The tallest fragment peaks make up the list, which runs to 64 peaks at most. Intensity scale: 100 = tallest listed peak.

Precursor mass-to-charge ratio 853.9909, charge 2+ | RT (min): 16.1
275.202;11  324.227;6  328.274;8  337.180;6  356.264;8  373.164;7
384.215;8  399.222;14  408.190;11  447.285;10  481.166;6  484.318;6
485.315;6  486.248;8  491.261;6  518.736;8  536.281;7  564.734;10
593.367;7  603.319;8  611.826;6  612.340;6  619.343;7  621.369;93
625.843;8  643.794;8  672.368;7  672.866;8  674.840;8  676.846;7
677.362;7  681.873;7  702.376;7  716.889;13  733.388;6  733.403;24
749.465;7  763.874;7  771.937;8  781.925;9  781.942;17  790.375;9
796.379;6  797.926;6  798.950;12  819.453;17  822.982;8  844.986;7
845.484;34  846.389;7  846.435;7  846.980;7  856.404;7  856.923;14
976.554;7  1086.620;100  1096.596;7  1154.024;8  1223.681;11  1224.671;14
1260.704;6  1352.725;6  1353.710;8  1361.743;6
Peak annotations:
- y4, 447.285
- y6 +GD, 619.343
- y8 +SI, 819.453
- y11 +PGL, 1086.620
- y12 +H, 1223.681
- y12^2, 612.340
- y13 +E, 1352.725
- y14^2 +I, 733.403
- b4, 484.318
- b5 +H, 621.369
- b12, 1260.704
- b13 +T, 1361.743
- b14^2 +A, 716.889
- b13-H2O^2, 672.368
- b13-NH3^2, 672.866
- b15-H2O^2, 771.937
- p-H2O^2, 844.986
- p-NH3^2, 845.484
Potential peptides:
* IKIEHPGLSIGDTAKK (confident, 99%)
Modified residues: none
Explained intensity: 50%
Protein match: High mobility group protein B2 (Hmgb2, P30681)
Protein positions: 113-128
Taxon: Mus musculus
Observed mass: 1705.967 Da

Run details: Source species: Mus musculus. Experimental condition: material: spleen macrophages; health: beta-thalassemia; genotype: Hbbth3/+ (heterozygous beta1/beta2 globin deletion). The digesting enzyme was trypsin. Mass spectrometer: timsTOF Pro 2.